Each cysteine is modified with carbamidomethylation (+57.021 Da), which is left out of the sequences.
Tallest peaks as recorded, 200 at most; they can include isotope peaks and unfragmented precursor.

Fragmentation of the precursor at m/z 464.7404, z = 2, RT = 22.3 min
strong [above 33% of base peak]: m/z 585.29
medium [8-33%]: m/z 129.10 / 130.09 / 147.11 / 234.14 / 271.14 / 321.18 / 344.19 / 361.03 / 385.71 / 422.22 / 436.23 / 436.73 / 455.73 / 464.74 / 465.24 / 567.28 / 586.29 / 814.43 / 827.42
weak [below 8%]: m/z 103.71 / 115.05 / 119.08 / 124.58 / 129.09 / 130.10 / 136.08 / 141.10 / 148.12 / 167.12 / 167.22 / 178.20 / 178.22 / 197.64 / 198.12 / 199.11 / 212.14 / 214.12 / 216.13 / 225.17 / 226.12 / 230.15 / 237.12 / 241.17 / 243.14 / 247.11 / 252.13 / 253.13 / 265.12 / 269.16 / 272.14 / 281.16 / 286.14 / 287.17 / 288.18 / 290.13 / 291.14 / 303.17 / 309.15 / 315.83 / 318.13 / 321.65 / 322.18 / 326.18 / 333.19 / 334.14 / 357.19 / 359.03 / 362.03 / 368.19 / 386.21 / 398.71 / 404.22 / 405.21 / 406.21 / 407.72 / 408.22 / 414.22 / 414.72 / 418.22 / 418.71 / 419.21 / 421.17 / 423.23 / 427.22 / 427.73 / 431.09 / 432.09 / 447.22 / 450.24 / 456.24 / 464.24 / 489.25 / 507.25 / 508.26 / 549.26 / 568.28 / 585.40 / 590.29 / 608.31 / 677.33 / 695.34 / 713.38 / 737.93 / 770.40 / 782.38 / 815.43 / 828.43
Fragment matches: y1 at 147.11, y2 at 234.14, y3 at 321.18, y4 at 422.22, y5 at 585.29, y6 at 827.42, y6++ at 414.22, b2 at 344.19, b3 at 507.25, b4 at 608.31, b5 at 695.34, b6 at 782.38, y1-H2O at 129.10, y1-NH3 at 130.09, y2-H2O at 216.13, y3-H2O at 303.17, y4-H2O at 404.22, y5-H2O at 567.28, y6-H2O++ at 405.21, b2-H2O at 326.18, b3-H2O at 489.25, b4-H2O at 590.29, b5-H2O at 677.33, prec-H2O++ at 455.73, prec++ at 464.74, internal-YT-CO at 237.12, internal-YT-H2O at 247.11, internal-YT at 265.12, Imm-Y at 136.08, y1-H2O M+1 at 130.10, y1 M+1 at 148.12, y3 M+1 at 322.18, y6++ M+1 at 414.72, y4 M+1 at 423.23, prec-H2O++ M+1 at 456.24, prec++ M+1 at 465.24, b3 M+1 at 508.26, y5-H2O M+1 at 568.28, y5 M+1 at 586.29, y6 M+1 at 828.43
Sequence: TK[GG]YTSSK
Chance of being right: 0.99
Close rivals: nothing close
Chemical formula: C39H65N11O15; Calculated monoisotopic mass: 927.4662 Da; Precursor error: +0.1 ppm; Intensity explained: 58%; Observed mass: 927.466 Da; Peptide ends: one end was not made by the enzyme; Residues whose order the peaks leave open: none

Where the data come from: This one is from Homo sapiens. Conditions of this sample: strain: HEK293T; material: cells; genotype: mysterin RING finger and ATPase mutant (H4014N/K2426A/K2775A) overexpression; extract: K-ε-GG ubiquitin remnant peptide enrichment. Peptides were generated by digestion with trypsin. Instrument used: Orbitrap Fusion Lumos. Fragmentation used: HCD.